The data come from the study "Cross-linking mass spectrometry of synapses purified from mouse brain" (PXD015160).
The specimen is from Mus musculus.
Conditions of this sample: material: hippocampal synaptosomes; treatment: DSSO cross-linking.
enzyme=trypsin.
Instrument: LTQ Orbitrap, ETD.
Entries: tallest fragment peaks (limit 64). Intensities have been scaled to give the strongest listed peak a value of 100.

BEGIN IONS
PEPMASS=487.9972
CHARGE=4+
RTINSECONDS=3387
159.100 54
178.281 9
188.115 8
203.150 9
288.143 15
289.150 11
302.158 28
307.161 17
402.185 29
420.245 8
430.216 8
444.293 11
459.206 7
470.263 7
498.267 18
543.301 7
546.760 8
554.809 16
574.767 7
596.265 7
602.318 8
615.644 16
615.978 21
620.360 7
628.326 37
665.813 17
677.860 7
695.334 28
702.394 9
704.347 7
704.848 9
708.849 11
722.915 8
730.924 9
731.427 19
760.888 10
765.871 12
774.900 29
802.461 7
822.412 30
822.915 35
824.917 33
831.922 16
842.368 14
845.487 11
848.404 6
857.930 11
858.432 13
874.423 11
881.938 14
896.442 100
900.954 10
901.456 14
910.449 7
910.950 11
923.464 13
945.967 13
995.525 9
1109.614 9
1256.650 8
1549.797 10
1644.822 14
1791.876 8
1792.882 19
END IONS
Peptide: KGQIC(+57.02)VVHYTGM(+15.99)LQNGK
Assignment confidence: 99%
Modified residues: carbamidomethylation on C5 and oxidation on M12; Molecular formula: C83H137N25O25S2; Calculated mass: 1947.9659 Da; Intensity explained: 21%; Bond coverage: 11 of 16; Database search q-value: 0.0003; Species: Mus musculus; Observed mass: 1947.960 Da
Assigned peaks: 188.115 -> z2 | 302.158 -> z3 | 430.216 -> z4 | 543.301 -> z5 | 848.404 -> z8 | 574.767 -> z10²⁺ | 874.423 -> z15²⁺ | 203.150 -> c2 | 444.293 -> c4 | 802.461 -> c7 | 470.263 -> c8²⁺ | 602.318 -> c10²⁺ | 704.347 -> c12²⁺ | 760.888 -> c13²⁺ | 824.917 -> c14²⁺ | 881.938 -> c15²⁺ | 910.449 -> c16²⁺ | 704.848 -> c12²⁺ iso1 | 910.950 -> c16²⁺ iso1